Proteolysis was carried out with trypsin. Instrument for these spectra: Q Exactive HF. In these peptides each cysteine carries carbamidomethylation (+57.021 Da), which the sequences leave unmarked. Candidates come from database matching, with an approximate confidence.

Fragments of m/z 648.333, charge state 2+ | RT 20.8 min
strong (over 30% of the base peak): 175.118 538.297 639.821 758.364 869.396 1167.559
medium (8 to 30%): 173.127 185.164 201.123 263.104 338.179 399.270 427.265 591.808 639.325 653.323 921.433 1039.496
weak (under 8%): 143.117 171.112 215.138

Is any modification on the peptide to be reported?
Modified: yes (deamidation on N8).

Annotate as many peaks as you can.
mz,ion
175.12,y1 +R
538.30,y4 +YTV
653.32,y5 +N(+0.98)
869.40,y7 +SE
1039.50,y9 +GI
1167.56,y11 +GA
427.27,b5
758.36,b8 +SEN(+0.98)
921.43,b9 +Y
399.27,a5
639.33,precursor-18^2+
639.82,precursor-17^2+
143.12,internal-GI-28
171.11,internal-GI
173.13,internal-IS-28
201.12,internal-IS

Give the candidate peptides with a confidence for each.
  KGAGISEN(+0.98)YTVR: 0.99

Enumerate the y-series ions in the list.
y1, y4, y5, y7, y9 and y11.

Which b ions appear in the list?
b5, b8 and b9.

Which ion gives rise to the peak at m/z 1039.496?
That's y9 at m/z 1039.496, in other words the last 9 residues (GISENYTVR), charge 1+.

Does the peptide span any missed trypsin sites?
Uncut after K1; total 1.